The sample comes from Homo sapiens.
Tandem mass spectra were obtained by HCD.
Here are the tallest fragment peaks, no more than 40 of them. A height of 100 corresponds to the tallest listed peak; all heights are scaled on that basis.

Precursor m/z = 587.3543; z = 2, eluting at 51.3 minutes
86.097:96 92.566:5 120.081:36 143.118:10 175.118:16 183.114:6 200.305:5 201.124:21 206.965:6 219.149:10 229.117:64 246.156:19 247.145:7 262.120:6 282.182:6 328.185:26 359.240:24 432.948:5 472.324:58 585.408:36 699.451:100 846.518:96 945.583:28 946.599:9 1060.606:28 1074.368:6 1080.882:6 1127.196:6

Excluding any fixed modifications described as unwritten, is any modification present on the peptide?
The answer is no.

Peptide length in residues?
10 amino acid residues.

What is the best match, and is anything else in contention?
LDVFNIILAR
Confidence in the match: 0.99

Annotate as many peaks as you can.
86.10 [Imm-L/I]; 120.08 [Imm-F]; 175.12 [y1]; 201.12 [a2]; 219.15 [internal VF-28]; 229.12 [b2]; 246.16 [y2]; 247.15 [internal VF]; 262.12 [internal FN]; 328.19 [b3]; 359.24 [y3]; 472.32 [y4]; 585.41 [y5]; 699.45 [y6]; 846.52 [y7]; 945.58 [y8]; 1060.61 [y9]